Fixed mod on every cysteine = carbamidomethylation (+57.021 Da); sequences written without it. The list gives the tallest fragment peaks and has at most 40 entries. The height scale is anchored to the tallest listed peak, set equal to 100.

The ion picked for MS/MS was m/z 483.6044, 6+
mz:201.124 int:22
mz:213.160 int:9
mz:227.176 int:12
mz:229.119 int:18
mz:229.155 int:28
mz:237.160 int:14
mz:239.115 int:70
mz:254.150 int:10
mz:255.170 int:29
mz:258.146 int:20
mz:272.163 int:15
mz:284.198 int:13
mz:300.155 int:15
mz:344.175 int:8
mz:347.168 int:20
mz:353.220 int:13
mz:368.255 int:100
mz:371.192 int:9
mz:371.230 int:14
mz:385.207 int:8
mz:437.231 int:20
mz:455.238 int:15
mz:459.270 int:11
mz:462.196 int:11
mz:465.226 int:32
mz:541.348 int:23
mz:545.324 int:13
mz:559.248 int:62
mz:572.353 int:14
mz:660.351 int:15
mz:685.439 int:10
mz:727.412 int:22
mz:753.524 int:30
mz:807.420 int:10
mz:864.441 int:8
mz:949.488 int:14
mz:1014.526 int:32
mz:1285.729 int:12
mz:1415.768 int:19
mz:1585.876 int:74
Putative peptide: DGKPTLVKPEHVNLGLAIDLVKPN(deam)GDR
Reliability: high, 90%
Molecular formula: C128H214N36O40 | Calculated mass: 2895.5818 Da | Bonds covered: 7 of 26 | Observed mass: 2895.583 Da | Residues whose order the peaks leave open: D1-N13, L14-G15, L16-I18, D19-V21, G25-R27
Fragment annotation:
284.198 internal LGL
300.155 internal AID
344.175 y6++
347.168 y3
462.196 y4
559.248 y5
1014.526 y9
1415.768 b13
1585.876 b15

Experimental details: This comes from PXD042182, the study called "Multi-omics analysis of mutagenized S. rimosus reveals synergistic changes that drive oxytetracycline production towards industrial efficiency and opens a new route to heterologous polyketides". Material from Streptomyces rimosus subsp. rimosus was analysed. Conditions of this sample: material: cells. Cleaved with trypsin. MS/MS acquired on Q Exactive HF. Processing: isotope clusters collapsed and converted to charge 1; other peaks left as measured.